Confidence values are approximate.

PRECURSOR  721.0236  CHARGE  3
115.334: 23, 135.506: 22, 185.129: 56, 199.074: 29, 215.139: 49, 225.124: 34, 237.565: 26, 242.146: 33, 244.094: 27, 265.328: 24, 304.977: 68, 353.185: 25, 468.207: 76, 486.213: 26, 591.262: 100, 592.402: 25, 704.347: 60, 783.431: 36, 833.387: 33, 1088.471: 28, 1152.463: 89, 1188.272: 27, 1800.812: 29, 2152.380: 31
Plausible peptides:
* ELQDIIAILGM(+15.99)DELGE(+14.02)EDK	15%
* ELQDIIAILGM(+15.99)DELGEE(+14.02)DK	15%
* ELQDIIAILGM(+15.99)DELGEED(+14.02)K	5%
Observed mass: 2160.049 Da
Identified fragments for the leading candidate: 185.129 int IA, 215.139 a2, 225.124 b2-H2O, 244.094 int QD, 353.185 b3-H2O, 468.207 b4-H2O, 486.213 b4, 591.262 y5, 704.347 y6, 783.431 b7, 833.387 y7, 1088.471 y10-CH4SO, 1152.463 y10

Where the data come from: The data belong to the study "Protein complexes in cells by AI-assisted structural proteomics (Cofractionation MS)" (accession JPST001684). Sample organism: Bacillus subtilis subsp. subtilis str. 168. Digestion of the proteins employed trypsin. Instrument for these spectra: Q Exactive.